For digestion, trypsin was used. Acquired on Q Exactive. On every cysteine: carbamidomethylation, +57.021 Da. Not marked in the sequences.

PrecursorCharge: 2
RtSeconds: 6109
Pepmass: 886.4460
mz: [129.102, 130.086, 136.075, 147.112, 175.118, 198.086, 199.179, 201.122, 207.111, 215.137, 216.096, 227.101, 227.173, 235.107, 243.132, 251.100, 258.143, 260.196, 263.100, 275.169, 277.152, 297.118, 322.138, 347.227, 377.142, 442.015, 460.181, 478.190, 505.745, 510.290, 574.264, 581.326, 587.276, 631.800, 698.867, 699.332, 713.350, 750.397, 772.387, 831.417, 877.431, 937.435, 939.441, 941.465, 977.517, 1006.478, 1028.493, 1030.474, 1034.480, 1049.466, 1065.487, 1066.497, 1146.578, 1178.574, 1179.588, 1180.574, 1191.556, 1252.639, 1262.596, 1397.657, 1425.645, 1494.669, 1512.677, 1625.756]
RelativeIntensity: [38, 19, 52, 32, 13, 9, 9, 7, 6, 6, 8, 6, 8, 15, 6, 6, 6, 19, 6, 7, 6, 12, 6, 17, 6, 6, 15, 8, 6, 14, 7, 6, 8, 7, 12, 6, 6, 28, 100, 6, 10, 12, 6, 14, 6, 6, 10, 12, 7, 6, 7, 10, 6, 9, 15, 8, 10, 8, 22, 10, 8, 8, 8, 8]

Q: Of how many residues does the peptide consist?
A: Residues: 15.

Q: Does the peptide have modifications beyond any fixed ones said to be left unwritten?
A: No modification to report.

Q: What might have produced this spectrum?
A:
1) IDARNELESYAYSLK [99%]

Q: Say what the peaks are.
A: 129.102 y1-H2O, 130.086 y1-NH3, 136.075 Y immonium, 147.112 y1, 201.122 a2, 207.111 internal-YA-CO, 215.137 internal-EL-CO, 235.107 internal-YA, 243.132 internal-EL, 251.100 internal-SY, 260.196 y2, 322.138 internal-SYA, 347.227 y3, 505.745 b9-H2O 2+, 510.290 y4, 581.326 y5, 587.276 b10-H2O 2+, 631.800 b11 2+, 699.332 b6, 772.387 y13 2+, 831.417 y7, 877.431 precursor-H2O 2+, 941.465 b8, 1028.493 b9, 1191.556 b10, 1262.596 b11, 1397.657 a12, 1425.645 b12, 1494.669 b13-H2O, 1512.677 b13, 1625.756 b14

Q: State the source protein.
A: Endoplasmic reticulum chaperone BIP (HSPA5, A0A671V0X6), residues 565 to 579.

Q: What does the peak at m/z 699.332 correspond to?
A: At m/z 699.332 the ion is b6, which denotes the first 6 residues (IDARNE), charge 1+.

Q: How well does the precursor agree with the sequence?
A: The expected m/z is 886.4467, making the error -0.8 ppm.